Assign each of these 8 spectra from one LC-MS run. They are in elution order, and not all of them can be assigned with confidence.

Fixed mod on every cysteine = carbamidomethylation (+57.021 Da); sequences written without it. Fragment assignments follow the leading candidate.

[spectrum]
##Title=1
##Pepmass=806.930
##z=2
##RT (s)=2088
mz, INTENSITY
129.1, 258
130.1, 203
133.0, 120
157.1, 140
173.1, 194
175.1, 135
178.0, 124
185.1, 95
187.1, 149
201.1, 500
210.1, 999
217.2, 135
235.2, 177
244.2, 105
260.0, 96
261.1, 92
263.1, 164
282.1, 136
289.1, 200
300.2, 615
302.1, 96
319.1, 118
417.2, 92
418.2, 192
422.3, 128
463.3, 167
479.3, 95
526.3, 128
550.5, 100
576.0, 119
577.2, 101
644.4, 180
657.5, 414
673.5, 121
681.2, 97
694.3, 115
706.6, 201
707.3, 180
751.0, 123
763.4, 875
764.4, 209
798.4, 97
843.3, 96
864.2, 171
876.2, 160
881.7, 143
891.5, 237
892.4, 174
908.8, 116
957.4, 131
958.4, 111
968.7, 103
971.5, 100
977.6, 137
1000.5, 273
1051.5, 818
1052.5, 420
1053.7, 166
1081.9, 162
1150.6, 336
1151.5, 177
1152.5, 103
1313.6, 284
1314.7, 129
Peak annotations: 175.1 is y1; 319.1 is y3; 418.2 is y4; 763.4 is y7; 891.5 is y8; 1051.5 is y9; 526.3 is y9²⁺; 1150.6 is y10; 576.0 is y10²⁺; 1313.6 is y11; 657.5 is y11²⁺; 201.1 is b2; 300.2 is b3; 463.3 is b4; 157.1 is y1-H2O; 282.1 is b3-H2O; 173.1 is a2; 694.3 is a6; 764.4 is y7 iso1; 892.4 is y8 iso1; 1052.5 is y9 iso1; 1151.5 is y10 iso1; 1314.7 is y11 iso1
Best candidate: SLVYVCKPTFVGSR
Estimated probability: 99%
Observed mass: 1611.845 Da; Order not fixed by the main ion series: S1-L2, P8-F10, G12-S13

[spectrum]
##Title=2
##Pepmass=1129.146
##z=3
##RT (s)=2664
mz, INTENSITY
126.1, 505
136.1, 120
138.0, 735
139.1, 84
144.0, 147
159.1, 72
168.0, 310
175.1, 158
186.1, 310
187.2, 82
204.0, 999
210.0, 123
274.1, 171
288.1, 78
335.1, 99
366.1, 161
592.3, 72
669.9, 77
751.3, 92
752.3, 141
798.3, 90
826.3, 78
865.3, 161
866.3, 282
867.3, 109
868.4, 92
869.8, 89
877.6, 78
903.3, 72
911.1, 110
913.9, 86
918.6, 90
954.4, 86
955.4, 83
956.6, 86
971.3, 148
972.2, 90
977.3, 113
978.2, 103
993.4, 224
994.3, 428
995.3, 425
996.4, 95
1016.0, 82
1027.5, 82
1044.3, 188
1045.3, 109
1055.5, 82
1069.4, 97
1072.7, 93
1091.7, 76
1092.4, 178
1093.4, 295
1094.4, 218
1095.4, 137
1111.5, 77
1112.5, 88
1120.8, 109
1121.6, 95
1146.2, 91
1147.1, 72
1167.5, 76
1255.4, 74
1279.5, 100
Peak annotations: 175.1 is y1; 335.1 is y2; 168.0 is y2²⁺; 592.3 is y4; 752.3 is y5; 866.3 is y6; 994.3 is y7; 1093.4 is y8; 1279.5 is y9; 877.6 is y14²⁺; 1091.7 is y27³⁺; 288.1 is b3; 826.3 is b7; 954.4 is b8; 1069.4 is b9; 1255.4 is b11; 977.3 is y7-NH3; 798.3 is a7; 865.3 is b15-NH3²⁺ or b15-H2O²⁺; 136.1 is imm Y; 159.1 is imm W; 867.3 is y6 iso1; 1094.4 is y8 iso1
Best candidate: LSSQCLHQN(+0.98)GETLYNSGDTWVQNCQQ(+0.98)CR
Estimated probability: 45%
Runners-up: LSSQCLHQN(+0.98)GETLYNSGDTWVQNCQ(+0.98)QCR (confidence 25%); LSSQCLHQ(+0.98)NGETLYNSGDTWVQNCQQ(+0.98)CR (confidence 10%); LSSQCLHQ(+0.98)NGETLYNSGDTWVQNCQ(+0.98)QCR (confidence 5%)
These differ only in where the modification sits.
Observed mass: 3384.416 Da

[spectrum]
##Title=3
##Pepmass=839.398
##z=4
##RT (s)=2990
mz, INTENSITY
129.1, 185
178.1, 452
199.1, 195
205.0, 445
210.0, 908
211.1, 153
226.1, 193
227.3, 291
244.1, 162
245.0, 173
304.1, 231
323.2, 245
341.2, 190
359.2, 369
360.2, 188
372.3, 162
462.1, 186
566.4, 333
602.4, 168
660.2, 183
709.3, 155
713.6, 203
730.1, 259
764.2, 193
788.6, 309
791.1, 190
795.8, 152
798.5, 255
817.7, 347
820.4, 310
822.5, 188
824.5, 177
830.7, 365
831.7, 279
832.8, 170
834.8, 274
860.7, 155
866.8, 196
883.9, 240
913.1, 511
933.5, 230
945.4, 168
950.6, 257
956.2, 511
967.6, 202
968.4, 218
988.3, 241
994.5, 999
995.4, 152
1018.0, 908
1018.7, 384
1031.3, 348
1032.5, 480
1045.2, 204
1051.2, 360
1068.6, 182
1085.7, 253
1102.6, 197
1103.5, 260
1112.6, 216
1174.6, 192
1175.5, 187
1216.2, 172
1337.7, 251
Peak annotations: no ion series assigned
Best candidate: unknown
Observed mass: 3353.563 Da

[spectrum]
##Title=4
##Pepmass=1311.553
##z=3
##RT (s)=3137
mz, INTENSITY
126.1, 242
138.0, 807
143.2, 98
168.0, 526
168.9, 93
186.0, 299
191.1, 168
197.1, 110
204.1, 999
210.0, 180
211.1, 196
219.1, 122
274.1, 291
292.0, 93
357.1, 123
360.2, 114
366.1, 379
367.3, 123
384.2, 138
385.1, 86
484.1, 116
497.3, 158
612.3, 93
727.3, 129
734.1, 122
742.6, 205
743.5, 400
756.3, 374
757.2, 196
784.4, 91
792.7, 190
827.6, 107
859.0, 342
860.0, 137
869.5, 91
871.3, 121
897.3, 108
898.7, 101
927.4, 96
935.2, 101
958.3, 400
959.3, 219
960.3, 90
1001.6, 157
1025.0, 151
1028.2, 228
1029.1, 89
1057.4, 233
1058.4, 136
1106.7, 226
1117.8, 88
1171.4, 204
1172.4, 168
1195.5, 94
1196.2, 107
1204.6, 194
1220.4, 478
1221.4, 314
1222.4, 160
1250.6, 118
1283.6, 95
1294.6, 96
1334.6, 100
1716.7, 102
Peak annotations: 756.3 is y6; 871.3 is y7; 958.3 is y8; 1057.4 is y9; 1220.4 is y10; 1716.7 is y16; 859.0 is y16²⁺; 1001.6 is y19²⁺; 219.1 is b2; 484.1 is b5-H2O; 191.1 is a2; 757.2 is y6 iso1; 959.3 is y8 iso1; 1058.4 is y9 iso1; 1221.4 is y10 iso1
Best candidate: SMQ(+0.98)PGSDQNHFCQ(+0.98)PTDVAVDPGTGAIYVSDGYCNSR
Estimated probability: 20%
Runners-up: SMQ(+0.98)PGSDQ(+0.98)NHFCQPTDVAVDPGTGAIYVSDGYCNSR (confidence 20%); SMQ(+0.98)PGSDQN(+0.98)HFCQPTDVAVDPGTGAIYVSDGYCNSR (confidence 15%); SMQ(+0.98)PGSDQNHFCQPTDVAVDPGTGAIYVSDGYCNSR picked at isotope +1 (confidence 10%); another sequence or form (confidence 35%)
Observed mass: 3931.637 Da

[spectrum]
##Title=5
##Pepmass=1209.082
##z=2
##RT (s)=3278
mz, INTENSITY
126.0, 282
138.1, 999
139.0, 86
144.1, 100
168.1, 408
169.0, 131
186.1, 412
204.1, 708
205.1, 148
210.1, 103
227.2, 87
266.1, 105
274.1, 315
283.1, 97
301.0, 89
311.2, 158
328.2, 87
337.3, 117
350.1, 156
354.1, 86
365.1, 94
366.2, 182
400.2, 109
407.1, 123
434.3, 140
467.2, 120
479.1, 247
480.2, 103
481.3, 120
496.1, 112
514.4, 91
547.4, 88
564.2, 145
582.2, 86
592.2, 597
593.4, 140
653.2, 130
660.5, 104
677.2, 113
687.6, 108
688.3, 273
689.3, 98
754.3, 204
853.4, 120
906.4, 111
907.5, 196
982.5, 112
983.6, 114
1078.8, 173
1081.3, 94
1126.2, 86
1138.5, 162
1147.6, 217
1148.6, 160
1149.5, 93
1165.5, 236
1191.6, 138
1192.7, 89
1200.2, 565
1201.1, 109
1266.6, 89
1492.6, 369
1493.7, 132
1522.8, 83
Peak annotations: 467.2 is y3; 653.2 is y5; 754.3 is y6; 853.4 is y7; 982.5 is y8; 1081.3 is y9; 1138.5 is y10; 1266.6 is y11; 1492.6 is y13; 186.1 is b2; 283.1 is b3; 496.1 is b5; 168.1 is b2-H2O; 266.1 is b3-NH3; 365.1 is b4-NH3; 479.1 is b5-NH3; 592.2 is b6-NH3; 906.4 is b9-H2O; 907.5 is b9-NH3; 480.2 is b5-NH3 iso1; 593.4 is b6-NH3 iso1; 1493.7 is y13 iso1
Best candidate: QGPVNLLSDPEQGVEVTGQ(+0.98)YER picked at isotope +1
Estimated probability: 70%
Runners-up: QGPVN(+0.98)LLSDPEQGVEVTGQ(+0.98)YER (confidence 15%); another sequence or form (confidence 15%)
Observed mass: 2416.149 Da (M+1 peak)

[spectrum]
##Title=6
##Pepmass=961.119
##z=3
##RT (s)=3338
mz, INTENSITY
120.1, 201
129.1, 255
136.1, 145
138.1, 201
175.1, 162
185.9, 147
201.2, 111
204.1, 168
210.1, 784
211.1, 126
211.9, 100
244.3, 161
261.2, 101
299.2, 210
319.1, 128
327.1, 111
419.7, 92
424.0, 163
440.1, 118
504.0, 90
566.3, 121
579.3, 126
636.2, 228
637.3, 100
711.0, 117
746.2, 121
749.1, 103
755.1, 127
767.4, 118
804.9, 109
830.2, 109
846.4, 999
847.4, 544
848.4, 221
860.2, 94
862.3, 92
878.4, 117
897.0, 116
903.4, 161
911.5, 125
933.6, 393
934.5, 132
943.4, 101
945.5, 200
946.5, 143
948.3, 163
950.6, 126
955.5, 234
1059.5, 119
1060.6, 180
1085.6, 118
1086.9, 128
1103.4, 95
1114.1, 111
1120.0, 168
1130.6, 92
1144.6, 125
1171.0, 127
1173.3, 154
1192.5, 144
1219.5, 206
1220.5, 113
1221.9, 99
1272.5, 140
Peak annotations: 175.1 is y1; 319.1 is y3; 579.3 is y5; 636.2 is y6; 846.4 is y8; 945.5 is y9; 1059.5 is y10; 1219.5 is y11; 804.9 is y14²⁺; 327.1 is b2; 440.1 is b3; 933.6 is b7; 767.4 is b12²⁺; 911.5 is b14²⁺; 1114.1 is b18-H2O²⁺; 299.2 is a2; 1272.5 is b10 or b21-H2O²⁺; 120.1 is imm F; 136.1 is imm Y; 637.3 is y6 iso1; 847.4 is y8 iso1; 934.5 is b7 iso1; 946.5 is y9 iso1; 1220.5 is y11 iso1
Best candidate: YYLVHQEPLENFQCNVPLGMESGR picked at isotope +1
Estimated probability: 85%
Runners-up: another sequence or form (confidence 15%)
Observed mass: 2880.335 Da (M+1 peak); Order not fixed by the main ion series: V4-E7, P8-E10, N11-F12, P17-L18, M20-E21, S22-G23

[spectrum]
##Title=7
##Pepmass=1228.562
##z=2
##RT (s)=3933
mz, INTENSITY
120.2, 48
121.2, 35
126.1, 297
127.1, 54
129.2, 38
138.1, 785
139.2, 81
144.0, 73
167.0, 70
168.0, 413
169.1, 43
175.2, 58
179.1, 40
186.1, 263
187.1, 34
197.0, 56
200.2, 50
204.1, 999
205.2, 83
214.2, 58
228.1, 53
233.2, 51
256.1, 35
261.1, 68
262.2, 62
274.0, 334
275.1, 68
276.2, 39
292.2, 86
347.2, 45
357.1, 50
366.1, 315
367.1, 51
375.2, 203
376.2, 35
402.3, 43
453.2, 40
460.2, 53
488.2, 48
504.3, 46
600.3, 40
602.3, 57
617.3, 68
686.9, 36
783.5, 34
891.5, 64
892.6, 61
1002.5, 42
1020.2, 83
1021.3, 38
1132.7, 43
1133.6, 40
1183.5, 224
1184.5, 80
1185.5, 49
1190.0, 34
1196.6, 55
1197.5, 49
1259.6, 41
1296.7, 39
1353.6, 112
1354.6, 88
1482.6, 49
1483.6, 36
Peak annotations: 175.2 is y1; 402.3 is y3; 602.3 is y5; 891.5 is y7; 1183.5 is y9; 1296.7 is y10; 1353.6 is y11; 1482.6 is y12; 261.1 is b2; 375.2 is b3; 488.2 is b4; 617.3 is b5; 1002.5 is y8-H2O; 357.1 is b3-H2O; 600.3 is b5-NH3; 233.2 is a2; 347.2 is a3; 120.2 is imm F; 376.2 is b3 iso1; 1184.5 is y9 iso1; 1354.6 is y11 iso1; 1483.6 is y12 iso1
Best candidate: IFNIQ(+0.98)LEDEGIYECEAENIR
Estimated probability: 90%
Observed mass: 2455.109 Da; Order not fixed by the main ion series: I1-F2, L6-D8, Y12-E13, C14-E15, A16-E17, N18-I19

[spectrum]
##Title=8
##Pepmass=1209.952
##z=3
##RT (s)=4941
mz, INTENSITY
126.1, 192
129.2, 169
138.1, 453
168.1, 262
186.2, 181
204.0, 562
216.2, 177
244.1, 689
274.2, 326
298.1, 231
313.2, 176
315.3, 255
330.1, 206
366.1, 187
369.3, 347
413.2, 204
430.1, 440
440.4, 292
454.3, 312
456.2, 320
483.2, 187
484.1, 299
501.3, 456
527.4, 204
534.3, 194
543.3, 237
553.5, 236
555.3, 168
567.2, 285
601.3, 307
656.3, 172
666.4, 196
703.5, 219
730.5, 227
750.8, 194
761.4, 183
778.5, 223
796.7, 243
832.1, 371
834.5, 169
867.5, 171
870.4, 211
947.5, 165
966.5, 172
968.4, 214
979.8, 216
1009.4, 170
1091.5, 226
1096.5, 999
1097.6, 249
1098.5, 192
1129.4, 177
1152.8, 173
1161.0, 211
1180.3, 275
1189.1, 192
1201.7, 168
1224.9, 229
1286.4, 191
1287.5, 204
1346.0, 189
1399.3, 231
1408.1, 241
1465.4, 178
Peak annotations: 454.3 is y4; 601.3 is y5; 730.5 is y6; 1096.5 is y10; 1224.9 is y11; 832.1 is y15²⁺; 867.5 is y16²⁺; 1180.3 is y21²⁺; 1286.4 is y23²⁺; 1408.1 is y26²⁺; 244.1 is b2; 315.3 is b3; 430.1 is b4; 501.3 is b5; 129.2 is y1-H2O; 274.2 is y3-NH3; 298.1 is b3-NH3; 413.2 is b4-NH3; 483.2 is b5-H2O; 484.1 is b5-NH3; 216.2 is a2 or y2-H2O; 1097.6 is y10 iso1
Best candidate: NEADAVTLDAGLVYDAYLAPNNLKPVVAEFYGSK
Estimated probability: 90%
Observed mass: 3626.834 Da; Order not fixed by the main ion series: N1-E2, V6-L8, D9-G11, L12-V13, Y14-L18, P20-L23, P25-A28, Y31-K34

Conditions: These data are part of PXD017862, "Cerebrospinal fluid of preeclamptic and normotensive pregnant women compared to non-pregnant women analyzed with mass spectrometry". Sample: Homo sapiens. CSF (1 mL) taken before anesthetic administration, centrifuged within one hour, stored at -80 °C; label-free LC-MS/MS on an Orbitrap Fusion Lumos. The sample: material: cerebrospinal fluid. Digestion: trypsin. MS instrument: Orbitrap Fusion Lumos | fragmentation: HCD. Fragment masses are of low resolution, good to about 0.5 m/z.